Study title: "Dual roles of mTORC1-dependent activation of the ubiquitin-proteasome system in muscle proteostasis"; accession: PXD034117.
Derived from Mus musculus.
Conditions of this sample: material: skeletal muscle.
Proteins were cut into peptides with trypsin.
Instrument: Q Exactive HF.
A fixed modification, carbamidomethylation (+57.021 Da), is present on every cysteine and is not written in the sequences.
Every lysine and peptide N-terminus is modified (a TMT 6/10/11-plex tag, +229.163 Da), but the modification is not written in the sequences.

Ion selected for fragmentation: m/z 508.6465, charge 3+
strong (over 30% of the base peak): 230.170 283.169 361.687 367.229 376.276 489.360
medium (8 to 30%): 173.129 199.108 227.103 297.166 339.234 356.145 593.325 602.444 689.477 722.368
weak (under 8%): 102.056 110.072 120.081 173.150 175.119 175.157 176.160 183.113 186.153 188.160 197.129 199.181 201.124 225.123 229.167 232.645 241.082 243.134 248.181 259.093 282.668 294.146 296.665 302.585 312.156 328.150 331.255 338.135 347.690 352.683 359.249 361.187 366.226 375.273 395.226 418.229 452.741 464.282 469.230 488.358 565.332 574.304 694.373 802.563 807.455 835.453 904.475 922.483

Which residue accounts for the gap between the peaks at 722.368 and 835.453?
Observed 113.085, residue mass 113.084, matched to leucine or isoleucine (L/I).

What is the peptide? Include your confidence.
HPEELSLLK
Confidence: very high

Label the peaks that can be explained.
367.229 -> b1 | 489.360 -> y2 | 230.170 -> whole tag | 376.276 -> y1 | 361.687 -> b4^2 | 297.166 -> b3^2 | 722.368 -> b4 | 339.234 -> a1 | 689.477 -> y4 | 593.325 -> b3 | 227.103 -> internal PE | 356.145 -> internal PEE | 602.444 -> y3 | 173.129 -> internal LS-CO | 199.108 -> internal PE-CO | 110.072 -> imm H | 694.373 -> a4 | 904.475 -> b6-H2O | 102.056 -> imm E | 452.741 -> b6-H2O^2 | 201.124 -> internal LS | 418.229 -> b5^2 | 565.332 -> a3 | 922.483 -> b6 | 835.453 -> b5 | 352.683 -> b4-H2O^2 | 802.563 -> y5 | 225.123 -> internal EL-H2O | 183.113 -> internal LS-H2O | 259.093 -> internal EE | 469.230 -> internal PEEL | 464.282 -> b2 | 338.135 -> internal PEE-H2O | 359.249 -> y1-NH3 | 232.645 -> b2^2 | 807.455 -> a5 | 243.134 -> internal EL | 241.082 -> internal EE-H2O

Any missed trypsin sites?
Missed sites: 0.

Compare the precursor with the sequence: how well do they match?
Taking 508.6448 as the calculated m/z, the error equals +3.4 ppm.

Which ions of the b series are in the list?
b1, b2, b3, b4, b5 and b6.